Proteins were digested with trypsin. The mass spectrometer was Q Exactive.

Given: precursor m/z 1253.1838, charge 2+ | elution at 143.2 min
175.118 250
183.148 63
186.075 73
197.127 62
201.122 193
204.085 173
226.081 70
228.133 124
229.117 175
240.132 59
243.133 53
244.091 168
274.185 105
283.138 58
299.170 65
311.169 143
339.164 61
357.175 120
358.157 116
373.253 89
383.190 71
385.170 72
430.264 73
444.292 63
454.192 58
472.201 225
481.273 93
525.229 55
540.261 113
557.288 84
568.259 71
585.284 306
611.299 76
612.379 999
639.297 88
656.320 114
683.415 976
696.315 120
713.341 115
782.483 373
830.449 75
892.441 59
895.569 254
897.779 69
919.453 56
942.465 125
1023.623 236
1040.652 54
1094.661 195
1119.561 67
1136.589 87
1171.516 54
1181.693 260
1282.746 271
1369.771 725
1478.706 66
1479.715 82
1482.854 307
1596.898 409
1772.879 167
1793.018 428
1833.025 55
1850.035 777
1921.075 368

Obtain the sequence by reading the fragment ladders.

Charge 2+ and m/z 1253.1838 put the neutral mass of the precursor at 2504.353 Da.

y-ion ladder, read starting at the C-terminus, from H2O plus a proton (19.018):
y1 175.118: +156.100 = R
y2 274.185: +99.067 = V
y3 373.253: +99.068 = V
y4 444.292: +71.039 = A
y6 612.379: +168.087 = a gap that fits A + P (order open)
y7 683.415: +71.036 = A
y8 782.483: +99.068 = V
y9 895.569: +113.086 = L/I
y10 1023.623: +128.054 = Q
y11 1094.661: +71.038 = A
y12 1181.693: +87.032 = S
y13 1282.746: +101.053 = T
y14 1369.771: +87.025 = S
y15 1482.854: +113.083 = L/I
y16 1596.898: +114.044 = N
y18 1793.018: +196.120 = a gap that fits P + V (order open)
y19 1850.035: +57.017 = G
y20 1921.075: +71.040 = A
Spacing between the final y ion and MH+: 584.29 = a gap of unknown composition

The b ions, taken from the N-terminus, build up from a proton (1.007):
b2 229.117: +228.110 = a gap that fits D + L/I, or E + V, or M + P (order open)
b3 358.157: +129.040 = E
b4 472.201: +114.044 = N
b5 585.284: +113.083 = L/I
b6 656.320: +71.036 = A
b7 713.341: +57.021 = G
b? 1136.589: +423.248 = a gap of unknown composition

What the steps support is {228.110}ENLAG{196.120}NLSTSAQLVA{168.087}AVVR; they leave the rest open. L = Leu or Ile.

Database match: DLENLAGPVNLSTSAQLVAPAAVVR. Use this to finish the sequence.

228.110: DL, 228.111 by calculation
196.120: PV, 196.121 by calculation
168.087: PA, 168.090 by calculation
Whole peptide: calculated 2504.360 Da, measured 2504.353.

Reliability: very strong, 99%
Explained peaks: 175.118 (y1) | 197.127 (internal PV) | 201.122 (a2) | 226.081 (internal EN-H2O) | 228.133 (internal NL) | 229.117 (b2) | 240.132 (internal APA) | 243.133 (internal LE) | 244.091 (internal EN) | 274.185 (y2) | 299.170 (internal NLA) | 311.169 (internal PVN) | 339.164 (internal LEN-H2O) | 357.175 (internal LEN) | 358.157 (b3) | 373.253 (y3) | 444.292 (y4) | 454.192 (b4-H2O) | 472.201 (b4) | 557.288 (a5) | 568.259 (b5-NH3) | 585.284 (b5) | 612.379 (y6) | 639.297 (b6-NH3) | 656.320 (b6) | 683.415 (y7) | 696.315 (b7-NH3) | 713.341 (b7) | 782.483 (y8) | 892.441 (b9-NH3) | 895.569 (y9) | 1023.623 (y10) | 1094.661 (y11) | 1119.561 (b11-NH3) | 1136.589 (b11) | 1181.693 (y12) | 1282.746 (y13) | 1369.771 (y14) | 1482.854 (y15) | 1596.898 (y16) | 1793.018 (y18) | 1833.025 (y19-NH3) | 1850.035 (y19) | 1921.075 (y20)